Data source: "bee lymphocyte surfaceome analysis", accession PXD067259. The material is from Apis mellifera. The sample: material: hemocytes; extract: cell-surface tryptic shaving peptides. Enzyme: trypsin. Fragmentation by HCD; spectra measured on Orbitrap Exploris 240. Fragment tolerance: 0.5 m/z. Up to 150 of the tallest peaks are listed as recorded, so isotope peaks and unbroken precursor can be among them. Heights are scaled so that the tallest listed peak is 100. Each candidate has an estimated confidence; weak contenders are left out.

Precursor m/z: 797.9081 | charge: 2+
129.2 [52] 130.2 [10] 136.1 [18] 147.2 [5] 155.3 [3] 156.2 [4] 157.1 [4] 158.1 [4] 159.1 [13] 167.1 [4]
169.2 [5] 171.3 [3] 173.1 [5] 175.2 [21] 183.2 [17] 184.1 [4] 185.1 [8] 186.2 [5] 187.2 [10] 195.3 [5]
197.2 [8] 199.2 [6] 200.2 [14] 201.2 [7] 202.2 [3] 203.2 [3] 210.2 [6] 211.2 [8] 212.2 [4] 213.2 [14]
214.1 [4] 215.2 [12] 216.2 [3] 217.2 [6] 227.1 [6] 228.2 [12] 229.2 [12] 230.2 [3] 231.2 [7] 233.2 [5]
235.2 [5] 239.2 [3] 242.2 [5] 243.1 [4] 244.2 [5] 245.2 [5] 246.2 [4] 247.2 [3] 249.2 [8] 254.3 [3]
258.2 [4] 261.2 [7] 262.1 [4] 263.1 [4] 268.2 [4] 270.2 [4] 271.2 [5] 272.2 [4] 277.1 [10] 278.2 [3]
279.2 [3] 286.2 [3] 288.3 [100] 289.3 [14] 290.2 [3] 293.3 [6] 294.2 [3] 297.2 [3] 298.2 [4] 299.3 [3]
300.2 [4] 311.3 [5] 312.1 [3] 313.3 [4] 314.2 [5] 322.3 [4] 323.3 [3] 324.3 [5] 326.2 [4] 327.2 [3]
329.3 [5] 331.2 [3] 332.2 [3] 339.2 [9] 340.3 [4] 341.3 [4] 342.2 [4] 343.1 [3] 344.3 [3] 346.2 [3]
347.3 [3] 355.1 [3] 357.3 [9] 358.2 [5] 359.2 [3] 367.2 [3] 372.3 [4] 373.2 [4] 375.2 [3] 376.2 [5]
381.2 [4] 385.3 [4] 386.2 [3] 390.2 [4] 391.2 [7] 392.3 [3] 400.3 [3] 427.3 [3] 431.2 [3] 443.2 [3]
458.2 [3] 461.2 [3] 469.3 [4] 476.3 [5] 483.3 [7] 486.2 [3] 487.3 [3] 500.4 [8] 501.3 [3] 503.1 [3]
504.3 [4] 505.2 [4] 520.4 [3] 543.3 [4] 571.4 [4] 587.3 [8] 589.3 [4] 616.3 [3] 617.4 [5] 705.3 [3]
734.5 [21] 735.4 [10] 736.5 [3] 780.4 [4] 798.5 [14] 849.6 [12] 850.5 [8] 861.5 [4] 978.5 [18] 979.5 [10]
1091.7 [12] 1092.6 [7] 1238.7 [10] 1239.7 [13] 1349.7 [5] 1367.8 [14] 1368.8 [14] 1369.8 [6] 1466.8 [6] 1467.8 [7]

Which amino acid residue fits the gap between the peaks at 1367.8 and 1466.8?
A residue mass of 99.1, that of valine (V), matches the observed gap of 99.0.

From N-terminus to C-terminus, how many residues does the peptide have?
Peptide length = 13 residues.

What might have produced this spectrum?
KVEFLEDFSPDIR, high

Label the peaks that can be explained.
y2 (288.3), y1 (175.2), y6 (734.5), y8 (978.5), y11 (1367.8), y11 iso1 (1368.8), a2 (200.2), b2 (228.2), y7 (849.6), y9 (1091.7), y10 (1238.7), y6 iso1 (735.4), y8 iso1 (979.5), b3-H2O (339.2), b3 (357.3), b2-NH3 (211.2), y7 iso1 (850.5), y4 (500.4), y5 (587.3), y4-NH3 (483.3), y12 iso1 (1467.8), y9 iso1 (1092.6), y12 (1466.8), b2-H2O (210.2), y11-H2O (1349.7), b5 (617.4), a3 (329.3), a4 (476.3), y3-H2O (385.3), b4 (504.3), b7 (861.5), b4-NH3 (487.3), y4 iso1 (501.3)